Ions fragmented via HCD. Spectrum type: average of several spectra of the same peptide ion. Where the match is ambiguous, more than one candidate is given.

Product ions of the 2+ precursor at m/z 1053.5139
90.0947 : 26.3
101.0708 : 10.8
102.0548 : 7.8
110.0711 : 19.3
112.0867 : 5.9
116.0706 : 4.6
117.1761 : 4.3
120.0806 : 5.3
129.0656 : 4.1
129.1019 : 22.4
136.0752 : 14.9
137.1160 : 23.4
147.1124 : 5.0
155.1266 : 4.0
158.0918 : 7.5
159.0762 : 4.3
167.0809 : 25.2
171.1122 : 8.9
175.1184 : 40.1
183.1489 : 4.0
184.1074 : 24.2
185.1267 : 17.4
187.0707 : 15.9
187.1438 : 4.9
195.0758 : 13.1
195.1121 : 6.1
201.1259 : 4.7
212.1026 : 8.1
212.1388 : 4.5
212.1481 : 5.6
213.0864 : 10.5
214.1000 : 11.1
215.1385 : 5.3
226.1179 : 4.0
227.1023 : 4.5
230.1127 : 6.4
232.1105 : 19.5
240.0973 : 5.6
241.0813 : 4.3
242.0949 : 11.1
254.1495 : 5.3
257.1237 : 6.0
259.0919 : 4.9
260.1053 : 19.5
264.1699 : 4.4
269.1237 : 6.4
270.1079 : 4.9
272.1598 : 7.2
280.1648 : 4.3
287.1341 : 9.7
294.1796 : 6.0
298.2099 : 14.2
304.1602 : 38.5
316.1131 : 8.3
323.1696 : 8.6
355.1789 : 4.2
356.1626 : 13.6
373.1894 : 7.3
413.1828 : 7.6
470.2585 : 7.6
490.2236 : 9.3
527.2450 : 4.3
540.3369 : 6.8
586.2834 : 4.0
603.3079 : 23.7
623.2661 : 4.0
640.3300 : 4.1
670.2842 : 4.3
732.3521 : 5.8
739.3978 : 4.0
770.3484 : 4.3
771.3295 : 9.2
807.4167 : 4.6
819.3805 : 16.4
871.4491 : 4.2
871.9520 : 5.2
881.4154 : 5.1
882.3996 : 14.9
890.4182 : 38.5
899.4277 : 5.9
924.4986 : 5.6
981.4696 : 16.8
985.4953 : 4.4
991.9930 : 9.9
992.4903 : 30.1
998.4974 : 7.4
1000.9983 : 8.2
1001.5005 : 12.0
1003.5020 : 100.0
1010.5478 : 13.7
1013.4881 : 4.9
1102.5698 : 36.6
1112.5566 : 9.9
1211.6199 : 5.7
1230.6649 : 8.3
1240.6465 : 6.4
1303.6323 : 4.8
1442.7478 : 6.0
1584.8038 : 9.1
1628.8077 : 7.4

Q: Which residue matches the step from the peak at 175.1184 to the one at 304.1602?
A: Gap: 129.0418 | Match: glutamate (E) | Residue mass: 129.0426

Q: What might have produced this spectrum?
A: QMLGEEM(cam)KVIASELGEER [fairly high, 95%]

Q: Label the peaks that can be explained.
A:
- a1, 101.0708
- immonium E, 102.0548
- immonium R-17, 112.0867
- y1-17, 158.0918
- y1, 175.1184
- a2, 232.1105
- b2-18, 242.0949
- IAS-18 internal, 254.1495
- b2, 260.1053
- IAS internal, 272.1598
- y2-17, 287.1341
- y2, 304.1602
- GEE internal, 316.1131
- b3-18, 355.1789
- b3-17, 356.1626
- b3, 373.1894
- b4-17, 413.1828
- y4, 490.2236
- y5-17, 586.2834
- y5, 603.3079
- b6-18, 670.2842
- y6, 732.3521
- y7, 819.3805
- y8, 890.4182
- y9-18, 985.4953
- y9, 1003.5020
- y10, 1102.5698
- y11, 1230.6649

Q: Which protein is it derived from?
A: Malate synthase A (aceB, P08997), residues 481 to 498.